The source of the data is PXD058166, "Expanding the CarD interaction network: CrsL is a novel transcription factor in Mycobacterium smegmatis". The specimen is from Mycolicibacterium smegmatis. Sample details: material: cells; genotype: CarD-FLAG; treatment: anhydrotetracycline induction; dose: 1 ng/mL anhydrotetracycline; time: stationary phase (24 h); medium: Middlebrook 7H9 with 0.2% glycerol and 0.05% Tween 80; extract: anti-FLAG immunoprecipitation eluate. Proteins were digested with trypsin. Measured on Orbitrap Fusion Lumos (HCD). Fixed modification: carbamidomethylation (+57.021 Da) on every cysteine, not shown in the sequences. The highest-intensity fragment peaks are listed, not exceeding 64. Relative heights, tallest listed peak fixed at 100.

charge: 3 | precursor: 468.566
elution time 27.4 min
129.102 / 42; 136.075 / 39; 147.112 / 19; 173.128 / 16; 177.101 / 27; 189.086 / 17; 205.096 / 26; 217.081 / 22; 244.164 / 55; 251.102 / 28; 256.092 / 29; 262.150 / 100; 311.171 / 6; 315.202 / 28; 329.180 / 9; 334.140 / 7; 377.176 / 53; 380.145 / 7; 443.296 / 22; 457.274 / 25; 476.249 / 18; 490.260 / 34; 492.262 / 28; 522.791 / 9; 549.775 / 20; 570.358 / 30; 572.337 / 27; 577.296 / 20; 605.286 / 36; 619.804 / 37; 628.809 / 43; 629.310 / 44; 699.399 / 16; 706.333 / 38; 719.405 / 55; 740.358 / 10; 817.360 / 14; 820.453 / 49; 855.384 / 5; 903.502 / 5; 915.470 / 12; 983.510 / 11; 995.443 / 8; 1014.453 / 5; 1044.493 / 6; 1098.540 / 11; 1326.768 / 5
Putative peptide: FGTDYTFEKAPK, probability 99%
Formula: C66H94N14O20
Backbone bonds with an ion: 11 of 11
Measured neutral mass: 1402.676 Da
Residues whose order the peaks leave open: none
Ion assignments:
  129.102 y1-H2O
  136.075 immonium Y
  147.112 y1
  177.101 a2
  189.086 internal TD-CO
  205.096 b2
  217.081 internal TD
  244.164 y2
  311.171 internal EKA-H2O
  315.202 y3
  329.180 internal EKA
  380.145 internal TDY
  443.296 y4
  476.249 internal FEKA
  492.262 y8²⁺
  549.775 y9²⁺
  572.337 y5
  619.804 y11-H2O²⁺
  628.809 y11²⁺
  629.310 y11²⁺ iso1
  719.405 y6
  820.453 y7
  983.510 y8
  1098.540 y9